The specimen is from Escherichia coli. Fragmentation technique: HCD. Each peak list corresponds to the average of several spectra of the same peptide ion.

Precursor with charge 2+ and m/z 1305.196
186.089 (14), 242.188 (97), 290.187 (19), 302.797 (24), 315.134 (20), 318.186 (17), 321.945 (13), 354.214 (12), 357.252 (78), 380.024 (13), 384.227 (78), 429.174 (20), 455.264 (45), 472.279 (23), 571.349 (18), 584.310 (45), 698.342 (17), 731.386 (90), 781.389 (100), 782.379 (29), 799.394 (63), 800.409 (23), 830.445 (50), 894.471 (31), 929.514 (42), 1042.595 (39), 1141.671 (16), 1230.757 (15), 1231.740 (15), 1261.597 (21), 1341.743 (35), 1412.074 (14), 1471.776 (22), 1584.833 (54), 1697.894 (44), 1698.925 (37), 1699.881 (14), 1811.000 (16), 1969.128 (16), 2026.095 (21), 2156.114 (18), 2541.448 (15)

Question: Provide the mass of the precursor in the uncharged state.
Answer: Neutral mass = 2 × (m/z − 1.00728) = 2608.377 Da.

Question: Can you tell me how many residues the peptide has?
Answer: 23 amino acid residues.

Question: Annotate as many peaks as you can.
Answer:
mz,ion
357.252,y3 +PLK
472.279,y4 +D
571.349,y5 +V
731.386,y6 +C(+57.02)
830.445,y7 +V
929.514,y8 +V
1042.595,y9 +L
1141.671,y10 +V
1341.743,y12 +AE
1584.833,y14 +NE
1697.894,y15 +L
1811.000,y16 +L
2026.095,y18 +NT
384.227,b3 +(+57.02)-IVN
455.264,b4 +A
584.310,b5 +E
698.342,b6 +N
799.394,b7 +T
781.389,b7-18
782.379,b7-17
894.471,b8-18
242.188,a2
186.089,internal NA
315.134,internal NAE
429.174,internal NAEN
800.409,b7 M+1
1698.925,y15 M+1

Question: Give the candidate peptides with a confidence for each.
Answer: (+57.02)-IVNAENTLLNEAEVLVVC(+57.02)VDPLK - 99%

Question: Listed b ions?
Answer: b3, b4, b5, b6 and b7.

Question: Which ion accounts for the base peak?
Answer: The signal at m/z 781.389 corresponds to b7-18, namely the first 7 residues (IVNAENT), charge 1+ after loss of water.